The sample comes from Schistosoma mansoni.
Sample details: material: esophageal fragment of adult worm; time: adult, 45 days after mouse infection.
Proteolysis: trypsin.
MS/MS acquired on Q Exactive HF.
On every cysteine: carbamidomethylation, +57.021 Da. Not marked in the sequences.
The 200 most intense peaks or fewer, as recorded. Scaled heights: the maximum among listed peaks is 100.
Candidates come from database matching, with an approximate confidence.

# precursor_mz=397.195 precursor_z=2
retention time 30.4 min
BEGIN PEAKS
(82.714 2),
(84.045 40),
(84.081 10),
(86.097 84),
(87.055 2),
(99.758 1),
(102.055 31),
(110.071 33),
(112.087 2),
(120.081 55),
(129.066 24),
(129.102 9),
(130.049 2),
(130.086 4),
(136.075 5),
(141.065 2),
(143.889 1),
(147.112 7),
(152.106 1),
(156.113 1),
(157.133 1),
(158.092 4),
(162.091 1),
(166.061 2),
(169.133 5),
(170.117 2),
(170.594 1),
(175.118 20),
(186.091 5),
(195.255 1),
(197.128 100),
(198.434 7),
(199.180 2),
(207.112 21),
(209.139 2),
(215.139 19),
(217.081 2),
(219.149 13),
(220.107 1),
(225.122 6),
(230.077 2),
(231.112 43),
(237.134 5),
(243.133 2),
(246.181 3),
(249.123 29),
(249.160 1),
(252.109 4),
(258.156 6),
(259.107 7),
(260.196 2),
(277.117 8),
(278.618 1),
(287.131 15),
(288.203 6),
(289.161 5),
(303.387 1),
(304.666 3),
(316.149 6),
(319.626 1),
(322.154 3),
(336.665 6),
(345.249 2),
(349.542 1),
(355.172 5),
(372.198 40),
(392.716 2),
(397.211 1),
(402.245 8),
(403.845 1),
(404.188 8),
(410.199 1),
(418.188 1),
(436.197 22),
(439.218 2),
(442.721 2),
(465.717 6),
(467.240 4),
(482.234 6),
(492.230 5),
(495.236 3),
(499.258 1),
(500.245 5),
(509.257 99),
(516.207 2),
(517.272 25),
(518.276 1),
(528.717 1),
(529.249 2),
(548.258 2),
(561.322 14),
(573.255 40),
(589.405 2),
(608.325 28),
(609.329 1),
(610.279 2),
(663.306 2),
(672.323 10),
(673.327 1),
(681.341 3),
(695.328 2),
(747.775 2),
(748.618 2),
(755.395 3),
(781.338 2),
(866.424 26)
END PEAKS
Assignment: EFIDGGR, 95%
Modified residues: none
Matched intensity: 30%
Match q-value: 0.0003
Protein: Purple acid phosphatase (A0A3Q0KN95)
Location: 76-82
Measured neutral mass: 792.375 Da
Peak labels: imm. E-H2O (84.045), imm. L/I (86.097), a1 (102.055), imm. R-NH3 (112.087), imm. F (120.081), y1-NH3 (158.092), y1 (175.118), internal DGG (230.077), a2 (249.123), b2-H2O (259.107), b2 (277.117), y3 (289.161), y4 (404.188), y5-H2O (499.258), y5-NH3 (500.245), y5 (517.272), y5 isotope (518.276)